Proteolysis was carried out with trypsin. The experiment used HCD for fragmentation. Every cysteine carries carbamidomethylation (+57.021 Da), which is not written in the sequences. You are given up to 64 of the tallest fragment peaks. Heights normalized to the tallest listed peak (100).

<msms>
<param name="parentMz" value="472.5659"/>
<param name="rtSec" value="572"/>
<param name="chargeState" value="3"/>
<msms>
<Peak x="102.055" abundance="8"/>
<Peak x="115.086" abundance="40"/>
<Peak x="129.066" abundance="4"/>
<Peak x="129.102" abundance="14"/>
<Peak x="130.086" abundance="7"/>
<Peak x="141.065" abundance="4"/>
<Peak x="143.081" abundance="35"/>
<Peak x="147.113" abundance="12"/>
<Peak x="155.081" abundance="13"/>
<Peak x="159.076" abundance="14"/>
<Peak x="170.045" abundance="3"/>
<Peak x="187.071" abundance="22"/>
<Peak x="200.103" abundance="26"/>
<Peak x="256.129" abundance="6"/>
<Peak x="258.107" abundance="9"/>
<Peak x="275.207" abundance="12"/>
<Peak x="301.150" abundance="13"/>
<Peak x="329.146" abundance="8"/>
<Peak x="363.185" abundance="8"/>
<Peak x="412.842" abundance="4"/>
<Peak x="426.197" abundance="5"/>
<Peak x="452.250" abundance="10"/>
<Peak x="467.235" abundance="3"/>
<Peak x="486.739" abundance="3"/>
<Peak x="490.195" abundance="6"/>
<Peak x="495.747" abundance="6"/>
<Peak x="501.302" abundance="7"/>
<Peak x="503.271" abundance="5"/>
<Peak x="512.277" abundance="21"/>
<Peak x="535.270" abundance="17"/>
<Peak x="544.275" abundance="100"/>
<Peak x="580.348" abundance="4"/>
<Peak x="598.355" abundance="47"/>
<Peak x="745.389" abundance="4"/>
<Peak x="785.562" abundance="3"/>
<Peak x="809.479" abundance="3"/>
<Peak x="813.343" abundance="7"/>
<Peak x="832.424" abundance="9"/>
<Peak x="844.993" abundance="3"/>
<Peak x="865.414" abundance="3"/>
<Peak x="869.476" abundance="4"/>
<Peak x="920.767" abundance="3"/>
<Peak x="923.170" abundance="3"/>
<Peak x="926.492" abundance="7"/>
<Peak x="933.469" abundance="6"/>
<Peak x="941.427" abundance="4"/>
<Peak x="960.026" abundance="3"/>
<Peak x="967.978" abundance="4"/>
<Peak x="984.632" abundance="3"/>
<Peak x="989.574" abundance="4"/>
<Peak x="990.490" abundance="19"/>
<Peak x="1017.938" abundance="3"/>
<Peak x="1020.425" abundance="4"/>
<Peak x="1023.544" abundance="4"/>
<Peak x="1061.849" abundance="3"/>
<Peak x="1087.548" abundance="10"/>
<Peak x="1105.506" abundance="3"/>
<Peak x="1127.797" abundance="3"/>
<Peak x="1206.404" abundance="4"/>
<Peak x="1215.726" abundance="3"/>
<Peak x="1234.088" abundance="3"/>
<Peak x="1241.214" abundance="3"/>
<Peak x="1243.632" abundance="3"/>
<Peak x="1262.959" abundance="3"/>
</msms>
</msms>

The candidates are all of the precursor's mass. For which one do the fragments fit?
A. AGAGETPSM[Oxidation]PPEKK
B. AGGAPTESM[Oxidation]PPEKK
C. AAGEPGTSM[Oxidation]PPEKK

C, i.e. AAGEPGTSM[Oxidation]PPEKK. How many b and y ions does each candidate match? 8 for A, 7 for B and 16 for C.

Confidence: very high
Assigned peaks:
* 544.28 = y_10++
* 598.36 = y_5
* 115.09 = a_2
* 143.08 = b_2
* 200.10 = b_3
* 187.07 = GE internal
* 512.28 = y_10-CH4SO++
* 990.49 = y_9
* 535.27 = y_10-H2O++
* 129.10 = y_1-H2O
* 159.08 = GT internal
* 301.15 = a_4
* 155.08 = PG internal
* 275.21 = y_2
* 147.11 = y_1
* 452.25 = PPEK internal
* 1087.55 = y_10
* 832.42 = y_7
* 258.11 = AGE internal
* 329.15 = b_4
* 102.06 = imm E
* 926.49 = y_9-CH4SO
* 501.30 = y_4
* 130.09 = y_1-NH3
* 490.20 = PGTSM[Oxidation] internal
* 933.47 = y_8
* 495.75 = y_9++
* 256.13 = PGT internal
* 426.20 = b_5
* 745.39 = y_6
* 129.07 = AG internal
* 141.07 = GT-H2O internal
* 580.35 = y_5-H2O
* 1023.54 = y_10-CH4SO
* 869.48 = y_8-CH4SO
* 467.24 = y_8++
* 486.74 = y_9-H2O++